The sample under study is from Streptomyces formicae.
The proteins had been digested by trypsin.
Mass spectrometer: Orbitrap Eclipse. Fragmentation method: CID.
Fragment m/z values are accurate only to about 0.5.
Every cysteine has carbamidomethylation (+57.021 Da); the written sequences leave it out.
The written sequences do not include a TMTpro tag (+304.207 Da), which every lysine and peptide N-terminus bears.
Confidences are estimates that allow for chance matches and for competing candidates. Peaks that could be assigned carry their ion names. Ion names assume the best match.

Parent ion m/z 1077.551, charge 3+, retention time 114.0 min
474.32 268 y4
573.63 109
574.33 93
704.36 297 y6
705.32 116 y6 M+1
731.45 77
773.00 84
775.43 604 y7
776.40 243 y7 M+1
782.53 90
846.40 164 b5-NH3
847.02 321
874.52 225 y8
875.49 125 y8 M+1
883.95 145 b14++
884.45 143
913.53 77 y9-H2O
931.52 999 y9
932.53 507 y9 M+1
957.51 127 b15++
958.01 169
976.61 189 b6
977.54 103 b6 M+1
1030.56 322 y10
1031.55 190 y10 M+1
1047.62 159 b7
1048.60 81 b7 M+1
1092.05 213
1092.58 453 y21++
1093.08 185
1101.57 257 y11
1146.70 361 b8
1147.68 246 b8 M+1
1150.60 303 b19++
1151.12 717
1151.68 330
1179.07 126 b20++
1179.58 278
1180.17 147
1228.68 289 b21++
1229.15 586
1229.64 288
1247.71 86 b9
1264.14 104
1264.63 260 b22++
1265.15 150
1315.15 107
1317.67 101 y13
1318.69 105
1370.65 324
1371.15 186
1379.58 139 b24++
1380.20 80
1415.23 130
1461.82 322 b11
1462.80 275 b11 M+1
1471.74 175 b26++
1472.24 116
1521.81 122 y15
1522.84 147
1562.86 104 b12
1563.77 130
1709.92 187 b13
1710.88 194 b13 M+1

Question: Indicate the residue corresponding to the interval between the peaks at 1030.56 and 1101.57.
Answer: The residue mass of alanine (A) is 71.04, which matches the gap of 71.01.

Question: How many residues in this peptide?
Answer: Number of residues: 28.

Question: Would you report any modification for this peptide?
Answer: No, none to report.

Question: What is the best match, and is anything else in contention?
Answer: TIDNDIAVTDVTFGFDTAVGVATEALDR (confidence 99%)

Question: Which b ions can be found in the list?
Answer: b6, b7, b8, b9, b11, b12, b13, b14, b15, b19, b20, b21, b22, b24 and b26.

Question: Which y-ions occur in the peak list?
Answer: y4, y6, y7, y8, y9, y10, y11, y13, y15 and y21.

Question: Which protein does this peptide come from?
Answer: ATP-dependent 6-phosphofructokinase (pfkA, A0A291Q1J8), residues 125 to 152.

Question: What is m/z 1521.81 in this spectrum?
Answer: mz=1521.81; ion=y15; description=the last 15 residues (GFDTAVGVATEALDR), charge 1+